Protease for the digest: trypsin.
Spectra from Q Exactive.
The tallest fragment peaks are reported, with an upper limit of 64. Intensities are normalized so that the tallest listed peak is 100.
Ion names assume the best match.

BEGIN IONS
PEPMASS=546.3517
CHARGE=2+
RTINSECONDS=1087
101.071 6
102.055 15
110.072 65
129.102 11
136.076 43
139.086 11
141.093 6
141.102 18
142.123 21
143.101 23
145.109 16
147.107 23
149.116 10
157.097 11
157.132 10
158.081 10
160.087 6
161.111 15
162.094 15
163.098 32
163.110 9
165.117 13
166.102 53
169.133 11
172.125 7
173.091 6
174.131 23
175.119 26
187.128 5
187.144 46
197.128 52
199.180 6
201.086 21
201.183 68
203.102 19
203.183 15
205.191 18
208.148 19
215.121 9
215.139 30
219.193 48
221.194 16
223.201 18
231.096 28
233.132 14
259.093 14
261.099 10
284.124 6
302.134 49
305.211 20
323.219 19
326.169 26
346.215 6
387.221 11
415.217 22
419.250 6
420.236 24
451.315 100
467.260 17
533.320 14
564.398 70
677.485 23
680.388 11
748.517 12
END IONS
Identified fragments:
  102.06 imm(E)
  187.14 a2
  197.13 b2-H2O
  215.14 b2
  284.12 internal TEA-H2O
  302.13 internal TEA
  305.21 tag ion
  326.17 b3-H2O
  387.22 a4
  415.22 b4
  451.32 y1
  564.40 y2
  677.49 y3
  748.52 y4
Top hit: ITEALLK(+304.21)
Assignment confidence: 50%
Could also be: ITEALIK(+304.21) 50%
Observed mass: 1090.689 Da